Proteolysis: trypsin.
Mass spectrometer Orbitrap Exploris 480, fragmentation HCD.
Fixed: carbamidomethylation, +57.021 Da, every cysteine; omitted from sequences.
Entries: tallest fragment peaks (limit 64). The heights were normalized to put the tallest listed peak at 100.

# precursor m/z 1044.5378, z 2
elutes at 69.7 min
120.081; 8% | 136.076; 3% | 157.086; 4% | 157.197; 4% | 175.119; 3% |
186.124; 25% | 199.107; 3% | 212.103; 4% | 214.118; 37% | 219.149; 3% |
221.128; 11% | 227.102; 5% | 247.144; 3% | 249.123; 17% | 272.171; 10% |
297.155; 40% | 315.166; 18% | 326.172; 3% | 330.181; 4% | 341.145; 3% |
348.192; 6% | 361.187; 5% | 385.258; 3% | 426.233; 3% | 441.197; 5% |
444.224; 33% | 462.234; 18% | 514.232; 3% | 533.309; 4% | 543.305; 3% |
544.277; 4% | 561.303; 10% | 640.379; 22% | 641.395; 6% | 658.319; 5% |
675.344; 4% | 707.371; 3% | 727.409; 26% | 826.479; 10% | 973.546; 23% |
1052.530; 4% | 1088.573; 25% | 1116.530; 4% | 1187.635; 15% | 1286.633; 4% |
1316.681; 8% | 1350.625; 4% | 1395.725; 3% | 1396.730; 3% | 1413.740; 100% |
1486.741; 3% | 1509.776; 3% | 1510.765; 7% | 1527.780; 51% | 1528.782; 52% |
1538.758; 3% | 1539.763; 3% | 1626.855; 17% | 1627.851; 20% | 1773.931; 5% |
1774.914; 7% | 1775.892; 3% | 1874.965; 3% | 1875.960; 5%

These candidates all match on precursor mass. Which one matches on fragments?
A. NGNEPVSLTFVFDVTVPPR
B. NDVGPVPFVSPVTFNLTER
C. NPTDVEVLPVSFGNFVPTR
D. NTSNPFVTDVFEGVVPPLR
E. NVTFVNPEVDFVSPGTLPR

NVTFVNPEVDFVSPGTLPR, candidate E. A count of matched b and y ions gives 2 for A, 1 for B, 2 for C, 3 for D and 21 for E.

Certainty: 99%
Assigned peaks: 120.081: immonium F | 175.119: y1 | 186.124: a2 | 199.107: internal-PE-CO | 212.103: internal-NP | 214.118: b2 | 219.149: internal-FV-CO | 221.128: internal-TF-CO | 227.102: internal-PE | 247.144: internal-FV | 249.123: internal-TF | 272.171: y2 | 297.155: b3-H2O | 315.166: b3 | 326.172: internal-PEV | 330.181: internal-VTF-H2O | 341.145: internal-NPE | 348.192: internal-VTF | 361.187: internal-FVN | 385.258: y3 | 441.197: internal-PEVD | 444.224: b4-H2O | 462.234: b4 | 533.309: a5 | 544.277: b5-NH3 | 561.303: b5 | 640.379: y6 | 658.319: b6-NH3 | 675.344: b6 | 707.371: y13++ | 727.409: y7 | 826.479: y8 | 973.546: y9 | 1088.573: y10 | 1187.635: y11 | 1316.681: y12 | 1395.725: y13-H2O | 1396.730: y13-H2O isotope | 1413.740: y13 | 1509.776: y14-H2O | 1510.765: y14-NH3 | 1527.780: y14 | 1528.782: y14 isotope | 1626.855: y15 | 1627.851: y15 isotope | 1773.931: y16 | 1874.965: y17 | 1875.960: y17 isotope